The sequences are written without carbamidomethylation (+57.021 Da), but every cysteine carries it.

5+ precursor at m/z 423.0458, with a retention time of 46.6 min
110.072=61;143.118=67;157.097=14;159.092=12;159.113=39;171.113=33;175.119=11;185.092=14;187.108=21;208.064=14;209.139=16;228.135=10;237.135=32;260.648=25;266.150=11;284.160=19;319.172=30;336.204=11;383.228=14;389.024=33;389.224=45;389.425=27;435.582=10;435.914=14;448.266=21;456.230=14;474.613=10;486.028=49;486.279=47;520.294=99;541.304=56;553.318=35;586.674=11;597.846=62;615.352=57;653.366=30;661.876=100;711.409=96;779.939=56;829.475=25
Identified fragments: y1 +R = 175.119; y3 +GS = 319.172; y4 +H = 456.230; y6^3 +LL = 228.135; y8^2 +GR = 448.266; y9^2 +W = 541.304; y10^2 +L = 597.846; y11^2 +Q = 661.876; y12^2 +V = 711.409; y12^3 = 474.613; y13^2 +H = 779.939; y13^3 = 520.294; y14^2 +V = 829.475; y14^3 = 553.318; y16^3 +SV = 615.352; y17^5 +P = 389.024; b2 +VA = 171.113; y11-NH3^2 = 653.366; a2 = 143.118; int PS-CO = 157.097; int SV-CO = 159.113; int PS = 185.092; int SV = 187.108; int VH-CO = 209.139; int VH = 237.135; int PSV-H2O = 266.150; int PSV = 284.160; int VVH = 336.204; int PSVV = 383.228; imm H = 110.072; imm W = 159.092; y17^5 13C = 389.224; y17^5 13C2 = 389.425
Assignment: VAPSVVHVQLWGRLLHGSR
ID confidence: high
Molecular formula: C96H155N31O23
Matched intensity: 87%
From protein: Serine protease HTRA4 (HTRA4, P83105)
Organism: Homo sapiens

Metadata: Source organism: Homo sapiens. Enzyme used for proteolysis: trypsin. Spectra were acquired by HCD fragmentation.